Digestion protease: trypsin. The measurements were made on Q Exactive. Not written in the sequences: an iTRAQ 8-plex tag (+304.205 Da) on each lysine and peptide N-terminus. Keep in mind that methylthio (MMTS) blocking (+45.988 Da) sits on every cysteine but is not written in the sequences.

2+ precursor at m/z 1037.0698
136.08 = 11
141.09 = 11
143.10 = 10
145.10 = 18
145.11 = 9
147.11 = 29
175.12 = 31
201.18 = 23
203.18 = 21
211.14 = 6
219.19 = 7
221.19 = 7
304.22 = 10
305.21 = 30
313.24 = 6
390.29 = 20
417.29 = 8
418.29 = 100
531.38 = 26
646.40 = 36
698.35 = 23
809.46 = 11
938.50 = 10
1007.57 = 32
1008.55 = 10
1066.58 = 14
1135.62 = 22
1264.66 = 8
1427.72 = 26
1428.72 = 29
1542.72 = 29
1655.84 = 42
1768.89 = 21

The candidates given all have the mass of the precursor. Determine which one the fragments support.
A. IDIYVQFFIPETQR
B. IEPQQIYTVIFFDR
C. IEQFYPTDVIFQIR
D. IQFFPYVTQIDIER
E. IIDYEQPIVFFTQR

E fits best.

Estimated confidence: 99%
Explained peaks: 136.08 is immonium Y | 175.12 is y1 | 211.14 is internal-PI | 305.21 is intact tag | 390.29 is a1 | 418.29 is b1 | 531.38 is b2 | 646.40 is b3 | 698.35 is y5 | 809.46 is b4 | 938.50 is b5 | 1007.57 is y8 | 1066.58 is b6 | 1135.62 is y9 | 1264.66 is y10 | 1427.72 is y11 | 1428.72 is y11 isotope | 1542.72 is y12 | 1655.84 is y13